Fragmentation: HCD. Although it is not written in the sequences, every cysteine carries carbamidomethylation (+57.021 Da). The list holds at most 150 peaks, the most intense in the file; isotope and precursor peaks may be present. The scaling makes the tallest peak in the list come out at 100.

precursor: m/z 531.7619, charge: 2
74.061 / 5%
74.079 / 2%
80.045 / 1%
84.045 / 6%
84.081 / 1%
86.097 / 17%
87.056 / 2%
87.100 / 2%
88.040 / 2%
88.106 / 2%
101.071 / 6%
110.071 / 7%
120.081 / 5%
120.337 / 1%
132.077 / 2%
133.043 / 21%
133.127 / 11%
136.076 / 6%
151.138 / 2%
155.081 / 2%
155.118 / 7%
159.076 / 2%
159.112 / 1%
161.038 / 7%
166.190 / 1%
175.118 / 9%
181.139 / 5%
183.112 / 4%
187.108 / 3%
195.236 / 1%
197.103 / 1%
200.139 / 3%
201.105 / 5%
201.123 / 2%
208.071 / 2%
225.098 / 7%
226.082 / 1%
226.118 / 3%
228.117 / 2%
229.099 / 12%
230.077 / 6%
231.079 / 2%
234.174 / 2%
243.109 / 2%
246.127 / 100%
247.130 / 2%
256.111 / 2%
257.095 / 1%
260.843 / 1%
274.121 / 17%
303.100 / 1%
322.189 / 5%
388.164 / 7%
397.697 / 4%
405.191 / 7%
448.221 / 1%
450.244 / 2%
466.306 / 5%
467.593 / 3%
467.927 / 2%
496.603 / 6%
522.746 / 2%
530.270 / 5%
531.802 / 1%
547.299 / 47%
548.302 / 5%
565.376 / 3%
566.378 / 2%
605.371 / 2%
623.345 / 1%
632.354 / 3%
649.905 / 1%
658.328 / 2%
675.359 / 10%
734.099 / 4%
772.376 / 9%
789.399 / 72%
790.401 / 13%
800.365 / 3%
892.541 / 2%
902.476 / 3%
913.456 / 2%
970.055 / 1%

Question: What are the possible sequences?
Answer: {"CINQPQFR": "99%"}

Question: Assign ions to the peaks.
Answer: 175.118: y1; 322.189: y2; 450.244: y3; 547.299: y4; 675.359: y5; 789.399: y6; 902.476: y7; 274.121: b2; 388.164: b3; 658.328: y5-NH3; 772.376: y6-NH3; 256.111: b2-H2O; 133.043: a1; 246.127: a2; 226.118: int. QP; 243.109: int. NQ; 84.045: Imm-Q-NH3; 86.097: Imm-L/I; 87.056: Imm-N; 101.071: Imm-Q; 120.081: Imm-F; 87.100: Imm-L/I 13C; 247.130: a2 13C; 548.302: y4 13C; 790.401: y6 13C